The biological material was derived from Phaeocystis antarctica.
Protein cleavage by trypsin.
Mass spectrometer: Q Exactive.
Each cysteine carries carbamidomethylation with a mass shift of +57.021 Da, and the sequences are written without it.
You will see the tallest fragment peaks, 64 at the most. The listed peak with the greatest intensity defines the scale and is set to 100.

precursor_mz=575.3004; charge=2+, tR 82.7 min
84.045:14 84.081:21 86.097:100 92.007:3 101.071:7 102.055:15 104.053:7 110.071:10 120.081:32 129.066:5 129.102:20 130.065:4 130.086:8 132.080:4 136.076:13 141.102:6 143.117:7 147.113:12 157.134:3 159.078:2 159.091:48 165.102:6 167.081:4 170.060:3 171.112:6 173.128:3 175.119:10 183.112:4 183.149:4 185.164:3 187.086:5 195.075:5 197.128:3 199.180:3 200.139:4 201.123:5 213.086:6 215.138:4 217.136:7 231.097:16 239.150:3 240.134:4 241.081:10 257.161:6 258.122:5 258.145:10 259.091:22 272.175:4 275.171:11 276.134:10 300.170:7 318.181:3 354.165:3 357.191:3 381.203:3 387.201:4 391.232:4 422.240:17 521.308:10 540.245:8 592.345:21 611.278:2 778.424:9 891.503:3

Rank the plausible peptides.
EELWAVFQK
Confidence: 99%
Could also be: none

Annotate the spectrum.
84.045 (immonium E-H2O) | 84.081 (immonium K-NH3) | 86.097 (immonium L/I) | 101.071 (immonium Q) | 102.055 (a1) | 120.081 (immonium F) | 129.102 (y1-H2O) | 130.086 (y1-NH3) | 143.117 (int(AV-CO)) | 147.113 (y1) | 159.091 (immonium W) | 171.112 (int(AV)) | 231.097 (a2) | 241.081 (b2-H2O) | 257.161 (y2-H2O) | 258.122 (int(WA)) | 258.145 (y2-NH3) | 259.091 (b2) | 272.175 (int(LW-CO)) | 275.171 (y2) | 276.134 (int(FQ)) | 300.170 (int(LW)) | 318.181 (int(AVF)) | 354.165 (b3-H2O) | 357.191 (int(WAV)) | 381.203 (y6-NH3²⁺) | 422.240 (y3) | 521.308 (y4) | 540.245 (b4-H2O) | 592.345 (y5) | 611.278 (b5-H2O) | 778.424 (y6) | 891.503 (y7)